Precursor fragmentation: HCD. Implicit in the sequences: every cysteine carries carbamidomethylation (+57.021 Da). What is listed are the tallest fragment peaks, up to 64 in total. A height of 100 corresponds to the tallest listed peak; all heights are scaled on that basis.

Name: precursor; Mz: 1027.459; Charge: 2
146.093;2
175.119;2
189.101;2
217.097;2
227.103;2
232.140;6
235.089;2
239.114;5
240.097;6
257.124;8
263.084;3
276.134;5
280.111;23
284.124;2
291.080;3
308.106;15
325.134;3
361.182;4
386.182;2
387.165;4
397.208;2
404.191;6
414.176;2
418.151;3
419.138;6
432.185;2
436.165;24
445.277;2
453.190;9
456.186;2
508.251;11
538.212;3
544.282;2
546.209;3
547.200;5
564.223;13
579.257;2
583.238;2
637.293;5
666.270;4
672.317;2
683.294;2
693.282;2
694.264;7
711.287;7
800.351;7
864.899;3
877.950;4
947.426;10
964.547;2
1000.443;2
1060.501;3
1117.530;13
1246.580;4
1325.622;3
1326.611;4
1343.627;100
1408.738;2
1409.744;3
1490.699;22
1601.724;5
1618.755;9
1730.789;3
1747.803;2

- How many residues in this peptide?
  Residues: 16.

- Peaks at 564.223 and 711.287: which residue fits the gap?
  Here the gap is 147.064, a match for phenylalanine (F) with its residue mass of 147.068.

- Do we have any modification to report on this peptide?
  No modification to report.

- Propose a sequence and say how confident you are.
  CFQQFPEGLFYEFEGR - 0.99

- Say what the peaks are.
  y1 = 175.119, int PE = 227.103, y2 = 232.140, int QQ = 257.124, int FQ = 276.134, a2 = 280.111, int PEG = 284.124, b2 = 308.106, y3 = 361.182, int PEGL = 397.208, int FQQ = 404.191, b3-H2O = 418.151, b3-NH3 = 419.138, b3 = 436.165, y4 = 508.251, b4-H2O = 546.209, b4-NH3 = 547.200, b4 = 564.223, y5 = 637.293, y11^2 = 672.317, a5 = 683.294, b5-H2O = 693.282, b5-NH3 = 694.264, b5 = 711.287, y6 = 800.351, y14-H2O^2 = 864.899, y7 = 947.426, y8 = 1060.501, y9 = 1117.530, y10 = 1246.580, y11-H2O = 1325.622, y11-NH3 = 1326.611, y11 = 1343.627, y12 = 1490.699, y13-NH3 = 1601.724, y13 = 1618.755